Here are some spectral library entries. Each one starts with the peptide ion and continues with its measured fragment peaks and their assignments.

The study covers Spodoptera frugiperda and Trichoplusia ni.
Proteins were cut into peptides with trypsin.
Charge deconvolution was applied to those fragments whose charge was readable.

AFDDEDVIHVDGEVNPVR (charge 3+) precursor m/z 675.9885
110.071 = 173 (imm(H))
120.081 = 999 (imm(F))
175.119 = 80 (y1)
191.117 = 700 (a2)
209.139 = 53 (internal HV-28)
219.112 = 137 (b2)
231.061 = 54 (internal DD)
235.107 = 30 (internal FD-28)
237.134 = 58 (internal HV)
245.076 = 55 (internal DE)
251.150 = 54 (internal IH)
263.102 = 70 (internal FD)
334.139 = 34 (b3)
344.144 = 23 (internal EDV)
350.218 = 36 (internal VIH)
354.212 = 41 (y3-17)
360.103 = 111 (internal DDE)
371.239 = 64 (y3)
457.119 = 30
459.172 = 30 (internal DEDV)
465.245 = 24 (internal DVIH)
468.255 = 25 (y4-17)
475.130 = 163 (internal DDED)
485.282 = 41 (y4)
546.203 = 38
574.197 = 87
584.350 = 66 (y5)
770.414 = 218 (y7)
824.339 = 55
885.440 = 327 (y8)
923.409 = 26
984.508 = 307 (y9)
1121.567 = 613 (y10)
1234.651 = 170 (y11)
1333.718 = 25 (y12)
1448.746 = 39 (y13)
1577.789 = 32 (y14)
1692.813 = 67 (y15)
1789.828 = 35 (y16-18)
1807.839 = 128 (y16)
Assignment confidence: 0.99

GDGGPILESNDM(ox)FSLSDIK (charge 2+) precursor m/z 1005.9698
115.087 = 250
129.102 = 188 (y1-18)
130.087 = 152 (y1-17)
147.113 = 306 (y1)
155.081 = 140
183.149 = 999
211.144 = 342
212.103 = 258 (internal GGP)
260.197 = 467 (y2)
268.166 = 163 (internal GPI)
297.192 = 362
298.140 = 118
324.228 = 119 (internal PIL)
325.187 = 234 (internal GGPI)
337.150 = 149
355.161 = 354
366.141 = 194 (b5-18)
375.224 = 133 (y3)
383.194 = 152
384.151 = 116 (b5)
394.209 = 123
438.272 = 113
451.230 = 136
462.256 = 376 (y4)
469.241 = 338 (a6)
479.224 = 195 (b6-18)
497.236 = 235 (b6)
575.341 = 168 (y5)
582.327 = 165
662.373 = 298 (y6)
809.440 = 157 (y7)
892.479 = 144 (y8-64)
956.480 = 152 (y8)
1208.580 = 375 (y11-64)
1272.578 = 304 (y11)
1319.609 = 148
1337.623 = 385 (y12-64)
1401.621 = 285 (y12)
1450.705 = 309 (y13-64)
1514.710 = 209 (y13)
Assignment confidence: 0.99

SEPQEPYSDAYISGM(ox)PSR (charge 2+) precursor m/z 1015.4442
115.087 = 119
136.076 = 46 (imm(Y))
198.124 = 120
217.082 = 41 (b2)
226.119 = 999
238.119 = 40
256.129 = 120
258.109 = 86
279.134 = 388
313.150 = 46
327.166 = 112
337.150 = 45
338.134 = 62
355.161 = 680
359.204 = 112 (y3)
481.238 = 154
487.216 = 50
504.245 = 163
511.288 = 53
571.235 = 42 (b5)
586.292 = 107 (y6-64)
591.279 = 41
650.291 = 118 (y6)
699.372 = 76
759.367 = 125
763.377 = 66 (y7)
862.442 = 50 (y8-64)
926.441 = 50 (y8)
933.478 = 118 (y9-64)
997.478 = 72 (y9)
1048.505 = 50 (y10-64)
1112.502 = 40 (y10)
1135.538 = 78 (y11-64)
1199.538 = 55 (y11)
1395.654 = 628 (y13-64)
1459.653 = 318 (y13)
1524.696 = 90 (y14-64)
1588.696 = 45 (y14)
1749.811 = 46 (y16-64)
1813.806 = 45 (y16)
Assignment confidence: 0.99

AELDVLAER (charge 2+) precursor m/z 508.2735
110.072 = 122
120.081 = 171
129.102 = 187
130.086 = 106
136.076 = 656
147.113 = 150
155.081 = 258
158.092 = 94 (y1-17)
173.092 = 964 (a2)
173.128 = 235
175.119 = 748 (y1)
181.061 = 232
183.055 = 400
197.128 = 73
199.071 = 109
201.087 = 930 (b2)
201.123 = 131 (internal LD-28)
215.139 = 170
216.098 = 847
229.118 = 133 (internal LD)
249.160 = 346
257.161 = 141
260.197 = 92
277.156 = 110
296.139 = 108
328.184 = 195 (internal LDV)
358.171 = 106 (y3-17)
375.198 = 310 (y3)
387.271 = 168
414.213 = 89
488.283 = 509 (y4)
569.320 = 999
587.352 = 657 (y5)
638.351 = 124
687.393 = 333
702.378 = 741 (y6)
707.326 = 83
737.418 = 148
800.477 = 451
815.461 = 690 (y7)
Assignment confidence: 0.99

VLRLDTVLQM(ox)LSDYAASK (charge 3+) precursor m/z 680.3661
120.081 = 234
129.102 = 311 (y1-18)
136.076 = 162 (imm(Y))
147.112 = 184 (y1)
173.128 = 115 (internal TV-28)
175.119 = 119
187.144 = 130
195.076 = 95
199.108 = 95
201.123 = 142 (internal TV)
234.145 = 235 (y2)
242.149 = 258 (internal LQ)
259.073 = 101
305.181 = 216 (y3)
376.216 = 129 (y4)
539.280 = 231 (y5)
589.329 = 169
597.372 = 199 (b5)
654.307 = 120 (y6)
698.419 = 501 (b6)
702.413 = 202
741.339 = 602 (y7)
753.458 = 115
769.492 = 418 (a7)
779.475 = 97 (b7-18)
797.486 = 999 (b7)
815.500 = 177
854.423 = 345 (y8)
882.576 = 213 (a8)
898.538 = 94
910.571 = 550 (b8)
937.459 = 170 (y9-64)
962.534 = 111
1001.450 = 163 (y9)
1038.627 = 315 (b9)
1048.498 = 94
1096.631 = 108
1111.514 = 94 (y10-18)
1121.664 = 103 (b10-64)
1160.634 = 321
Assignment confidence: 0.99